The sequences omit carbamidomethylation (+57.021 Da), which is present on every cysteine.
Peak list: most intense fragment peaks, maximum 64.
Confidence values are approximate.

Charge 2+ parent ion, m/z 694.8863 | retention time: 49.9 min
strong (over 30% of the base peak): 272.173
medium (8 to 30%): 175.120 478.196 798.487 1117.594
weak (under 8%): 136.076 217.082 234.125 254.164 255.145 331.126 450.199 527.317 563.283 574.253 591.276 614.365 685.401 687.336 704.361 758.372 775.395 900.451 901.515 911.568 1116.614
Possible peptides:
- TN(deam)NFIIAVKDPR (95%)
PTMs: deamidation on N2
Chemical formula: C62H101N17O19
Error: +8.7 ppm
Backbone bonds with an ion: 8 of 11
Protein: Glutathione hydrolase 7 (GGT7, Q9UJ14)
Position in protein: 641-652
Neutral mass: 1387.758 Da
Residues whose order the peaks leave open: T1-N2, V8-D10
Ions assigned: y1 +R = 175.120, y2 +P = 272.173, y5 +VKD = 614.365, y6 +A = 685.401, y7 +I = 798.487, y8 +I = 911.568, b2 +TN(deam) = 217.082, b3 +N = 331.126, b4 +F = 478.196, b5 +I = 591.276, b6 +I = 704.361, b7 +A = 775.395, b10 +VKD = 1117.594, y2-H2O = 254.164, y2-NH3 = 255.145, b5-NH3 = 574.253, b6-NH3 = 687.336, b7-NH3 = 758.372, a4 = 450.199, a5 = 563.283

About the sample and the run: Sample from Homo sapiens. enzyme=trypsin. Frag. method: HCD.